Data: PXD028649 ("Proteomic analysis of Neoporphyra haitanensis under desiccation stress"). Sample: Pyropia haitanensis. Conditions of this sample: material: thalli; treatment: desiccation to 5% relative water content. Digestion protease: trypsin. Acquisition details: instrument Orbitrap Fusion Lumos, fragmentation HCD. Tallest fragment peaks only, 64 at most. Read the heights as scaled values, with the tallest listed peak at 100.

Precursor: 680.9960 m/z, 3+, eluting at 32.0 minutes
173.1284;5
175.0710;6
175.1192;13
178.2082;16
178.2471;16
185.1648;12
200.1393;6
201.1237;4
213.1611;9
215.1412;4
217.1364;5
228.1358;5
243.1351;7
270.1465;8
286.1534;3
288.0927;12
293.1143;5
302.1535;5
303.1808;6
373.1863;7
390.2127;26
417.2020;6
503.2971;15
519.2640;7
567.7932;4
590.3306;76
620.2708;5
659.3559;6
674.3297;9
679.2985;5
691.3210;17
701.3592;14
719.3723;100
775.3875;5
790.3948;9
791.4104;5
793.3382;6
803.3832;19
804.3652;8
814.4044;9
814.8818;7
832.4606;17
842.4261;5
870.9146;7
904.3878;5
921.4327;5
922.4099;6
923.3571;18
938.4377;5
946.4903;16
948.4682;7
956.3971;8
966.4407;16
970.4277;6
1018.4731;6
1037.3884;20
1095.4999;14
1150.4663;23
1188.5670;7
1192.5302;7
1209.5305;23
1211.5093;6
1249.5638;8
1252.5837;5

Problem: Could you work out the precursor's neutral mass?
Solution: That works out to 2039.966 Da: (m/z − 1.00728) × 3.

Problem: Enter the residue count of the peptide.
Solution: Peptide length = 17 residues.

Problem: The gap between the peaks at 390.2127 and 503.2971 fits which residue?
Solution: Observed difference: 113.0844. Matching residue: leucine or isoleucine (L/I). Residue mass: 113.0841.

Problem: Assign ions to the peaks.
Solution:
719.3723  y6
590.3306  y5
390.2127  y3
1209.5305  b10
803.3832  b7
832.4606  y7
966.4407  b8
946.4903  y8
503.2971  y4
701.3592  y6-H2O
1095.4999  b9
175.1192  y1
674.3297  b6
270.1465  b3-H2O
243.1351  int LE
1192.5302  b10-NH3
373.1863  y3-NH3
417.2020  b4
175.0710  b2
303.1808  y2
200.1393  int NI-CO
173.1284  int SL-CO
775.3875  a7
228.1358  int NI
293.1143  int EY
215.1412  int LE-CO
201.1237  int SL
286.1534  y2-NH3

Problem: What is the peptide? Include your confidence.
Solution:
1. SSLEKEEYENIESISQR, very high

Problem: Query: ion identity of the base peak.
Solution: The peak at m/z 719.3723 comes from y6, that is, the last 6 residues (ESISQR), charge 1+.

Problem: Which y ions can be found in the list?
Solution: y1, y2, y3, y4, y5, y6, y7 and y8.

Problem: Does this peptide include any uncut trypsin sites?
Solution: 1 missed: after K5.